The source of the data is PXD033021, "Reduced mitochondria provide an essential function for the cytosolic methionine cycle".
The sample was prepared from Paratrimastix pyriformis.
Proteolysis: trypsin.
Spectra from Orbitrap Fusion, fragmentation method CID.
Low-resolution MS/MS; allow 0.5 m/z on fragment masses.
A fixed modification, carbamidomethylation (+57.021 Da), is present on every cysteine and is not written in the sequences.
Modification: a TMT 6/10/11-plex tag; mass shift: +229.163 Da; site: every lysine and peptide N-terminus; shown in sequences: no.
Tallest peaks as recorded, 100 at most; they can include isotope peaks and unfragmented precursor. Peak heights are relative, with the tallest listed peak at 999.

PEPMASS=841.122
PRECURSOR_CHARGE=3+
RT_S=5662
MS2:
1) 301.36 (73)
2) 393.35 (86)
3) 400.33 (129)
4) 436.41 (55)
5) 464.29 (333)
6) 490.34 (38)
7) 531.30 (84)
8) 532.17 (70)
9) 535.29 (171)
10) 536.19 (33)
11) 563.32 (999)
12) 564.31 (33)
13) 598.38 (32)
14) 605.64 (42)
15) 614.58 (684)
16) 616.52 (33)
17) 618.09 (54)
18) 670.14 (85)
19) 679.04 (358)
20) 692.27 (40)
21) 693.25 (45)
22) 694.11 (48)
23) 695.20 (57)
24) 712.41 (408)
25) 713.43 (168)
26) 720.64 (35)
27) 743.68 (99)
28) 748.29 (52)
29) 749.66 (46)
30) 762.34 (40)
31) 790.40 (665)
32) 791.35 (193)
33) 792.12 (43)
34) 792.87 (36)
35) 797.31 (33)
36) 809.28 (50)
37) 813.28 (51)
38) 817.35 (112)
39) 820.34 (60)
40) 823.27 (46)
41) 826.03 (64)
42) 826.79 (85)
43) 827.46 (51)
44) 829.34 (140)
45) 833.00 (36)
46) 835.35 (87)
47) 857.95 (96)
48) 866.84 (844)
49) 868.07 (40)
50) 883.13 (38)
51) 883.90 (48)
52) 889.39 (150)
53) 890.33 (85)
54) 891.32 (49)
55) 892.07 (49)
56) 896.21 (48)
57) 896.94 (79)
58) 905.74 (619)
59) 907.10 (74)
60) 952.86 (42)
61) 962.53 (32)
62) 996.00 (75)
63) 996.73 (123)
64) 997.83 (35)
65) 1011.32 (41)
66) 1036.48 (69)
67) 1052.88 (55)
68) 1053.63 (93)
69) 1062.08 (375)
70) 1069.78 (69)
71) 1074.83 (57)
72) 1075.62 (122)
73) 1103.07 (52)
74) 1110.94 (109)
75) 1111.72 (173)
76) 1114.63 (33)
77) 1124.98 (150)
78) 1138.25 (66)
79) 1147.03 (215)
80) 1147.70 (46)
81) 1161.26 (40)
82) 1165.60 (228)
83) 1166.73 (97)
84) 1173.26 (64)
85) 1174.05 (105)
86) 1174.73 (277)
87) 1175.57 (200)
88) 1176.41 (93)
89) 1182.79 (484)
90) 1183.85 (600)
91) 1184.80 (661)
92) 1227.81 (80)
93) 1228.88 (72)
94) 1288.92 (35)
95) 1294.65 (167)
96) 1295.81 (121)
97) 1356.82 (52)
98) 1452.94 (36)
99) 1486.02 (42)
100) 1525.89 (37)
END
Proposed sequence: AVMSGDVFEEGTKPNQVVR (0.99)
Modifications: only the fixed ones | Calculated monoisotopic mass: 2520.3412 Da | Backbone bonds with an ion: 12 of 18 | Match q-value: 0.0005 | Organism: Paratrimastix pyriformis | Measured neutral mass: 2520.344 Da | Cleavage: one end was not made by the enzyme
Peak identities:
y6	712.41
y7	1069.78
y7++	535.29
y9	1227.81
y9++	614.58
y10	1356.82
y10++	679.04
y11++	743.68
y12++	817.35
y13++	866.84
y16++	996.00
y18++	1110.94
b1	301.36
b2	400.33
b3	531.30
b6	790.40
b7	889.39
b8	1036.48
b9	1165.60
b10	1294.65
b13++	905.74
b17++	1124.98
b18++	1174.05
y5-NH3	598.38
y10-H2O++	670.14
y13-NH3++ or y13-H2O++	857.95
precursor-H2O+++	835.35
y6 M+1	713.43
b6 M+1	791.35
b7 M+1	890.33
b9 M+1	1166.73
y9 M+1	1228.88
b10 M+1	1295.81